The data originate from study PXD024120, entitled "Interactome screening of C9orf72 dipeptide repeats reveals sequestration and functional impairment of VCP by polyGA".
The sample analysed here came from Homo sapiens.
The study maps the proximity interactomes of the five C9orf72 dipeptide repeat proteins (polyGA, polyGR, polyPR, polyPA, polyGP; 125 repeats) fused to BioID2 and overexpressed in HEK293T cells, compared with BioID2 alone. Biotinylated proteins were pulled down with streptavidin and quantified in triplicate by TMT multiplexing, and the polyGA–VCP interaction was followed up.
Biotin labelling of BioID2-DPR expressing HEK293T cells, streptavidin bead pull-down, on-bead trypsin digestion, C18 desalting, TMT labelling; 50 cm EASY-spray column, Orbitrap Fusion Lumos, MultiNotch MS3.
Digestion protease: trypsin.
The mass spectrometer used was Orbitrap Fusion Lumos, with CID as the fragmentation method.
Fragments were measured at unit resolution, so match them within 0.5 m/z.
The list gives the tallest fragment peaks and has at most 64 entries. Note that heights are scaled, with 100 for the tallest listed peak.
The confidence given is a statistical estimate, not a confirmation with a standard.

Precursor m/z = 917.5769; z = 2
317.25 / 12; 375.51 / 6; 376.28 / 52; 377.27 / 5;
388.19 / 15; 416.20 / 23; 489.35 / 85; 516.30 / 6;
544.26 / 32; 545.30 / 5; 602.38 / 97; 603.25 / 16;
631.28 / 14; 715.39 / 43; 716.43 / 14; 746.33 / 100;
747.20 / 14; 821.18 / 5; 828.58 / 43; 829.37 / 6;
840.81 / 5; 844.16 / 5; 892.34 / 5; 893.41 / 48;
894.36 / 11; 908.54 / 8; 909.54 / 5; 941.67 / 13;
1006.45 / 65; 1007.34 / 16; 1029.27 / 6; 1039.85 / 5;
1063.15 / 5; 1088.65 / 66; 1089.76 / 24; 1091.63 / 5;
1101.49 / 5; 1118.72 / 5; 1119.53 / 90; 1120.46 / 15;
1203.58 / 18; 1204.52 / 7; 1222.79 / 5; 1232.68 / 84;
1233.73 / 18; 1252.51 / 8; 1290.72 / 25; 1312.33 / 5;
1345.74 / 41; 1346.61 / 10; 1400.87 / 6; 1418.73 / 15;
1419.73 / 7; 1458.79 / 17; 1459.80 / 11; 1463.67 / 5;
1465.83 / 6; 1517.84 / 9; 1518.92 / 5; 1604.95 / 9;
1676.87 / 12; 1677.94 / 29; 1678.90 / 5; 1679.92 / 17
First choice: (tmt)-SVQSDFLLIILK(tmt) - 99%
Modifications: a TMT 6/10/11-plex tag on the N-terminus and a TMT 6/10/11-plex tag on K12
Chemical formula: C81[13C]8H150N16[15N]2O22
Theoretical neutral mass: 1833.1381 Da
Precursor mass error: +0.6 ppm
Matched intensity: 89%
Backbone bonds with an ion: 11 of 11
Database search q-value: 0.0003
Measured neutral mass: 1833.139 Da
Stretches of unproven order: none
Peak annotations: 317.25 b1; 376.28 y1; 377.27 y1 M+1; 388.19 a2; 416.20 b2; 489.35 y2; 516.30 a3; 544.26 b3; 545.30 b3 M+1; 602.38 y3; 603.25 y3 M+1; 631.28 b4; 715.39 y4; 716.43 y4 M+1; 746.33 b5; 747.20 b5 M+1; 828.58 y5; 893.41 b6; 894.36 b6 M+1; 908.54 parent-H2O++; 941.67 y6; 1006.45 b7; 1007.34 b7 M+1; 1088.65 y7; 1089.76 y7 M+1; 1091.63 a8; 1101.49 b8-H2O; 1119.53 b8; 1120.46 b8 M+1; 1203.58 y8; 1204.52 y8 M+1; 1232.68 b9; 1233.73 b9 M+1; 1290.72 y9; 1345.74 b10; 1346.61 b10 M+1; 1400.87 y10-H2O; 1418.73 y10; 1419.73 y10 M+1; 1458.79 b11; 1459.80 b11 M+1; 1517.84 y11; 1518.92 y11 M+1